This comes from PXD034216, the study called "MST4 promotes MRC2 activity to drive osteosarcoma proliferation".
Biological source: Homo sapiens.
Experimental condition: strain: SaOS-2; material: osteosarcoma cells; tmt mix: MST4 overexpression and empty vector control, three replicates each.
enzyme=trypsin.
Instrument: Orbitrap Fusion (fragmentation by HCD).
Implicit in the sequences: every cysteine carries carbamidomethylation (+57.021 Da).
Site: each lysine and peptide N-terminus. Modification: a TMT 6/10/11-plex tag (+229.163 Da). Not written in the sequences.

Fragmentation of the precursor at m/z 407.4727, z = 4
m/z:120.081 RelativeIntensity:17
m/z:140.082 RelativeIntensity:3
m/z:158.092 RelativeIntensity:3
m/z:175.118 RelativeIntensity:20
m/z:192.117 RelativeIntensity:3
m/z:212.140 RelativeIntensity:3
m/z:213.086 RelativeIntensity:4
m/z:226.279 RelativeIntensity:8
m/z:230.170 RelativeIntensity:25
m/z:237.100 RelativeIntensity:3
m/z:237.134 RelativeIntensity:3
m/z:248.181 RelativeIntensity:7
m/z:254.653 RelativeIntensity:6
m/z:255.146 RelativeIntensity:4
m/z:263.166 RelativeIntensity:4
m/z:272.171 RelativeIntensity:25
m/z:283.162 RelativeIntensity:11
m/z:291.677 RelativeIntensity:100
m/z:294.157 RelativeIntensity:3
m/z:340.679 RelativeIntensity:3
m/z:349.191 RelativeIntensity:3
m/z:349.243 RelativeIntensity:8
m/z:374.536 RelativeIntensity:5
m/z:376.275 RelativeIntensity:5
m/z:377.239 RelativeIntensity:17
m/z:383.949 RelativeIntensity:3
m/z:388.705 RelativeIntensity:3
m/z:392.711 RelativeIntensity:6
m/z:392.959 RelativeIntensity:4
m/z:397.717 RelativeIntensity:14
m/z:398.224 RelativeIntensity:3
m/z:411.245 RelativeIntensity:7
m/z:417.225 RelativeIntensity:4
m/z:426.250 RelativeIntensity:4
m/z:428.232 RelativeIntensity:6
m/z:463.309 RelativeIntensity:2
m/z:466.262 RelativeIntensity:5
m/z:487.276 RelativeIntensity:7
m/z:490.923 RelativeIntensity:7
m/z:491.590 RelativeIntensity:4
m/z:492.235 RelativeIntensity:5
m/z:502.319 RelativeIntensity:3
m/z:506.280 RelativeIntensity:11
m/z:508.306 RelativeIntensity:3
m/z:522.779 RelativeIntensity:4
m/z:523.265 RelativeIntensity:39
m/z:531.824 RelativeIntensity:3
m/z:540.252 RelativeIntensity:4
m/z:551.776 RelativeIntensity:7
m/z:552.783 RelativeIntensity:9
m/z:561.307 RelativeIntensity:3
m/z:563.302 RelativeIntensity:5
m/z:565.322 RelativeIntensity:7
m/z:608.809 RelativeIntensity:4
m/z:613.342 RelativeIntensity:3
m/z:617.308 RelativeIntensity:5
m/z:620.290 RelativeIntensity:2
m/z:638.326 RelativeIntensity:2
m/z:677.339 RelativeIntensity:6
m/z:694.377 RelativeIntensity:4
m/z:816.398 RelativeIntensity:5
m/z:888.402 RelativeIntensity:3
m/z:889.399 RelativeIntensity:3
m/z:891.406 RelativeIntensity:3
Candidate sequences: {"FEGNRPDGPRPR": "99%"}
PTMs: only the fixed ones; Calculated mass: 1625.8589 Da; Precursor mass error: +1.7 ppm; Share of listed intensity explained: 72%; From protein: YLP motif-containing protein 1 (YLPM1, P49750); Organism: Homo sapiens; Measured neutral mass: 1625.862 Da; Order taken from the database: P9-R10
Peak annotations: 175.118 is y1; 272.171 is y2; 263.166 is y4^2; 291.677 is y5^2; 349.191 is y6^2; 397.717 is y7^2; 374.536 is y10^3; 377.239 is b1; 506.280 is b2; 563.302 is b3; 677.339 is b4; 417.225 is b5^2; 523.265 is b7^2; 551.776 is b8^2; 158.092 is y1-NH3; 255.146 is y2-NH3; 411.245 is y3-NH3; 254.653 is y4-NH3^2; 565.322 is y5-NH3; 283.162 is y5-NH3^2; 340.679 is y6-NH3^2; 552.783 is y10-NH3^2; 617.308 is y11-NH3^2; 349.243 is a1; 213.086 is internal-PD; 120.081 is imm(F); 230.170 is cleaved tag